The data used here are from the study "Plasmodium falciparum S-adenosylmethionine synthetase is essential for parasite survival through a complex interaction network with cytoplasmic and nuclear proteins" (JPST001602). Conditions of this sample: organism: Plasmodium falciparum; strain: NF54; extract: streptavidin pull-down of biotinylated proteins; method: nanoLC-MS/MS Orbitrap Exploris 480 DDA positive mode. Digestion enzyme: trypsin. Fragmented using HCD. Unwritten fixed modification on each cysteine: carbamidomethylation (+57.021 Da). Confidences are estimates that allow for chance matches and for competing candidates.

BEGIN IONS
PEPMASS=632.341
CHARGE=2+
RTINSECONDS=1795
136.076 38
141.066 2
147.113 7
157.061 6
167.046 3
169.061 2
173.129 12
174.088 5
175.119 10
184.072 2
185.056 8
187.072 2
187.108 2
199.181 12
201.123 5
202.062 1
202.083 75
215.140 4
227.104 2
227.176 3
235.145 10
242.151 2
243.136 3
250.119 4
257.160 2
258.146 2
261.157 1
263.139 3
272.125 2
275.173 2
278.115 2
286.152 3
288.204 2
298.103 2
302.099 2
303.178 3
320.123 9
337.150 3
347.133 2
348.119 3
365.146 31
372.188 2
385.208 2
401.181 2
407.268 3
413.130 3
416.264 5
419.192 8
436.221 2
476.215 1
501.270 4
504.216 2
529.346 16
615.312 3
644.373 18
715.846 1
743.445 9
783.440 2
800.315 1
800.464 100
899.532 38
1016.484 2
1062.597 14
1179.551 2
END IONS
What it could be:
#1 SNYVGVDILQR (99%)
Elemental formula: C55H90N16O18 | Intensity explained: 80% | Backbone bonds with an ion: 9 of 10 | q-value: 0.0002 | Measured neutral mass: 1262.667 Da
Identified fragments: 136.076 immonium Y; 174.088 a2; 175.119 y1; 184.072 b2-H2O; 185.056 b2-NH3; 199.181 internal IL-CO; 202.083 b2; 227.176 internal IL; 235.145 internal YV-CO; 242.151 internal LQ; 250.119 internal NY-CO; 263.139 internal YV; 272.125 internal GVD; 278.115 internal NY; 286.152 y2-NH3; 303.178 y2; 337.150 a3; 347.133 b3-H2O; 348.119 b3-NH3; 365.146 b3; 385.208 internal GVDI; 416.264 y3; 529.346 y4; 644.373 y5; 743.445 y6; 783.440 y7-NH3; 800.464 y7; 899.532 y8; 1062.597 y9